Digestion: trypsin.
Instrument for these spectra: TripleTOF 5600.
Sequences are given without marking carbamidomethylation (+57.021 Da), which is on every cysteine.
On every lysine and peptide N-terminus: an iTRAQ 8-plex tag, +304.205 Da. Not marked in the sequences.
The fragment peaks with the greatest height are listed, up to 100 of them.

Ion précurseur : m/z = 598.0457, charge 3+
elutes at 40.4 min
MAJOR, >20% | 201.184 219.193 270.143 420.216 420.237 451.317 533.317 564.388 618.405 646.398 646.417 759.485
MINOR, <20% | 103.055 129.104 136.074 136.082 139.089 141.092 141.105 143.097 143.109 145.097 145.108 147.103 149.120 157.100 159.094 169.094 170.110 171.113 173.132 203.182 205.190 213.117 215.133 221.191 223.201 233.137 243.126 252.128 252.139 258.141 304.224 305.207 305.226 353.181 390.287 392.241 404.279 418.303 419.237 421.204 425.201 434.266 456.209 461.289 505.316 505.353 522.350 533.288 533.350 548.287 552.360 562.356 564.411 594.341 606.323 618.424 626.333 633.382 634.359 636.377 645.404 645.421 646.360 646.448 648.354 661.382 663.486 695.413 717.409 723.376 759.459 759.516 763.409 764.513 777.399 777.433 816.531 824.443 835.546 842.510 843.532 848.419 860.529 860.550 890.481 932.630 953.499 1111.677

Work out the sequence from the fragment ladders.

A precursor at m/z 598.0457 with charge 3+ means a neutral mass of 1791.115 Da.

y ladder, read from the C-terminal end, beginning with water plus a proton (19.018):
y1 451.317: +432.299 = K(+304.21)
y2 564.411: +113.094 = L/I
y4 764.513: +200.102 = tentatively L/I + S, or T + V, order unknown
y5 835.546: +71.033 = A
MH+ - last y ion: 956.58 = a gap, left open

The b series goes from the N-terminus, and its starting value is a proton (1.007):
b1 420.237: +419.230 = D with the terminal +304.21
b2 533.317: +113.080 = L/I
b3 646.417: +113.100 = L/I
b4 759.485: +113.068 = L/I
b5 860.529: +101.044 = T

Given the precursor mass, the b ion at 860.529 and the y ion at 835.546 break bonds that are 97.05 apart: P

What the steps support is DLLLTPA(200.102 Da)LK; they leave the rest open. Read L as L or I.

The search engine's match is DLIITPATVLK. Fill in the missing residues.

Gap 200.102 -> TV (200.116)
Calculated mass 1791.133 Da; observed 1791.115 Da.

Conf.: 99%
Explained peaks:
533.317 → b(2)
420.237 → b(1)
451.317 → y(1)
646.417 → b(3)
759.485 → b(4)
270.143 → internal TPA
618.405 → a(3)
564.411 → y(2)
860.529 → b(5)
505.316 → a(2)
764.513 → y(4)
835.546 → y(5)
392.241 → a(1)
646.448 → y(3)-NH3
842.510 → b(5)-H2O
1111.677 → b(8)-H2O